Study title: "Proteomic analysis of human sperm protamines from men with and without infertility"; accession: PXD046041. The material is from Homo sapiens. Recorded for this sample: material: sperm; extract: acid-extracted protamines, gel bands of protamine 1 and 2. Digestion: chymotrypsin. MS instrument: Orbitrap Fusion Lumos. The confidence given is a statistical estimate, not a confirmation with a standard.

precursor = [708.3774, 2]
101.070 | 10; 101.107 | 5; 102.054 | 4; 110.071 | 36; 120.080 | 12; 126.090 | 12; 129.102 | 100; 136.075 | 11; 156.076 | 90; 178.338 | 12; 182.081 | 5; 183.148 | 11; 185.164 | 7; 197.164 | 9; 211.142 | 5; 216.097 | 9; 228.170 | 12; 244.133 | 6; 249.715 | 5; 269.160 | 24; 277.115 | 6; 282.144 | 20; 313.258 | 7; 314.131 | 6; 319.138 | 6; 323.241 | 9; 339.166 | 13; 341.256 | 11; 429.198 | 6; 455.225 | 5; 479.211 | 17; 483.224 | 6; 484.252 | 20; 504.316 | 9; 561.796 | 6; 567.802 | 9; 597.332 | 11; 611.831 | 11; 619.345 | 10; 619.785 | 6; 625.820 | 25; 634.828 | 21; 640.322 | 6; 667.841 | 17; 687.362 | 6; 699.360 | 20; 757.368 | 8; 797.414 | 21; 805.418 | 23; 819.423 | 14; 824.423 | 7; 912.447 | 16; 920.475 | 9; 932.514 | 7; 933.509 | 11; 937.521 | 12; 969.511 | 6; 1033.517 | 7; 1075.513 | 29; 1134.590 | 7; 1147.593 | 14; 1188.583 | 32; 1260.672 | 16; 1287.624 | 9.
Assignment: KVLYDAEISQIH
Estimated probability: 99%
PTMs: none; Source protein: Keratin, type II cytoskeletal 2 epidermal (KRT2, P35908); Protein positions: 314-325; Peptide ends: one end was not made by the enzyme; Residues the ladder does not order: K1-V2, A6-E7, S9-Q10
Peak labels: {"101.070": "imm(Q)", "101.107": "a1", "102.054": "imm(E)", "110.071": "imm(H)", "136.075": "imm(Y)", "156.076": "y1", "211.142": "b2-NH3", "216.097": "internal SQ", "228.170": "b2", "269.160": "y2", "313.258": "a3", "323.241": "b3-H2O", "341.256": "b3", "429.198": "internal DAEI", "484.252": "y4", "504.316": "b4", "597.332": "y5", "619.345": "b5", "797.414": "y7", "819.423": "b7", "912.447": "y8", "932.514": "b8", "1075.513": "y9", "1147.593": "b10", "1188.583": "y10", "1260.672": "b11"}